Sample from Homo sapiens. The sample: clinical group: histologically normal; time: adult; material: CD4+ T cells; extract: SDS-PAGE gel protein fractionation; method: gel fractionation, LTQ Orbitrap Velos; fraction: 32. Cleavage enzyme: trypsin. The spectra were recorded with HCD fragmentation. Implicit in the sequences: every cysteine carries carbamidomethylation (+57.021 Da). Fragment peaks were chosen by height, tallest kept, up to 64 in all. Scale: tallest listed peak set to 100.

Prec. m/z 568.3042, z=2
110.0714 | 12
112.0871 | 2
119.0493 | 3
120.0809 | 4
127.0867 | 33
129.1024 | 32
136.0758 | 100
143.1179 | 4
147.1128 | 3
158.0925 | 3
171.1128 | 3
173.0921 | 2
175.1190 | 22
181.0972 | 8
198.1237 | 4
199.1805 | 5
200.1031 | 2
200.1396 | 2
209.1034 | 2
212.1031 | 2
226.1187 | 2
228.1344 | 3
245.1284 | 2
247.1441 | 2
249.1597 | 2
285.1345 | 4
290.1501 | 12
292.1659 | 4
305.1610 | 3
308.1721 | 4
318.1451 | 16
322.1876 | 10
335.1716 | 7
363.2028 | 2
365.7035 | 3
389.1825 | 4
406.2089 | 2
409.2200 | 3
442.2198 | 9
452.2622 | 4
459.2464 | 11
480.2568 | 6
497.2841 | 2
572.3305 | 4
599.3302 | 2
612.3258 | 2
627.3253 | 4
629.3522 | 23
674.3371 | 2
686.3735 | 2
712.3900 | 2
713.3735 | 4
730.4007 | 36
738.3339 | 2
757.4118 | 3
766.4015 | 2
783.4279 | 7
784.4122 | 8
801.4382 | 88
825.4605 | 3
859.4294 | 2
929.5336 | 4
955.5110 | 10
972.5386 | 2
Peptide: [Carbamyl]-YKATGLHFR
Estimated confidence: almost certain, 98%
Error: +0.4 ppm
Cleavages seen: 8 of 8
From protein: Ras GTPase-activating-like protein IQGAP1 (IQGAP1, P46940)
Location: 103-111
Explained peaks: 175.12 y1 +R, 322.19 y2 +F, 459.25 y3 +H, 572.33 y4 +L, 629.35 y5 +G, 730.40 y6 +T, 365.70 y6(2+), 801.44 y7 +A, 929.53 y8 +K, 335.17 b2 +[Carbamyl]-YK, 406.21 b3 +A, 158.09 y1-17, 305.16 y2-17, 442.22 y3-17, 612.33 y5-17, 712.39 y6-18, 713.37 y6-17, 783.43 y7-18, 784.41 y7-17, 318.15 b2-17, 389.18 b3-17, 245.13 b4-18(2+), 143.12 int GL-28, 171.11 int GL, 173.09 int AT, 200.14 int KA, 285.13 int HF, 308.17 int GLH, 409.22 int TGLH, 110.07 H immonium, 112.09 R-17 immonium, 120.08 F immonium, 136.08 Y immonium